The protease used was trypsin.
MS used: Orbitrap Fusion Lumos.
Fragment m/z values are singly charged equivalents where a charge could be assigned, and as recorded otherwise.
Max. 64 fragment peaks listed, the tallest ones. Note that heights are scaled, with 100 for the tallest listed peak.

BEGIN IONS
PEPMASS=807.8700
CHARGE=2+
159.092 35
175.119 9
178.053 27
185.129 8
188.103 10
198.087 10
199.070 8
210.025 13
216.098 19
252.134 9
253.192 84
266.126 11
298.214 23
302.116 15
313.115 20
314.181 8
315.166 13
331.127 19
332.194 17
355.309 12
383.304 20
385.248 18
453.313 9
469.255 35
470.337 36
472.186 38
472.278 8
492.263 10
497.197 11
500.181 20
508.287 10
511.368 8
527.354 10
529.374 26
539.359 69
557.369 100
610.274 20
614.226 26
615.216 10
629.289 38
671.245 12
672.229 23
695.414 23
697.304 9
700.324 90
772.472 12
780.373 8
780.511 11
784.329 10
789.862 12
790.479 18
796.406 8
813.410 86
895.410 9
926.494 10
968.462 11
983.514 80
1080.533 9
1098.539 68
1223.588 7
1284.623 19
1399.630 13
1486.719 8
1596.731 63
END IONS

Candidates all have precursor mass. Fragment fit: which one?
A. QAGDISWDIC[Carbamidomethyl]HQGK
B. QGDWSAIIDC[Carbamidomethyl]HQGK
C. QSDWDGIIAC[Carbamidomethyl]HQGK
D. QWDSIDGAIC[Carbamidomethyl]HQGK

Best fit: C
Matched ions (b and y): 3 for A, 3 for B, 12 for C and 5 for D.

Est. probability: 99%
Labelled peaks:
y3: 332.19
y4: 469.26
y5: 629.29
y6: 700.32
y7: 813.41
y8: 926.49
y9: 983.51
y9^2+: 492.26
y10: 1098.54
y11: 1284.62
b2: 216.10
b3: 331.13
y3-NH3: 315.17
y10-H2O: 1080.53
b2-H2O: 198.09
b2-NH3: 199.07
b3-H2O: 313.12
b4-NH3: 500.18
b5-H2O: 614.23
b6-H2O: 671.25
b6-NH3: 672.23
b7-H2O: 784.33
b9-H2O: 968.46
b12-H2O^2+: 697.30
a2: 188.10
internal-IA: 185.13
internal-HQ: 266.13
internal-IIA: 298.21
internal-DW: 302.12
internal-AC[Carbamidomethyl]HQ: 497.20
imm W: 159.09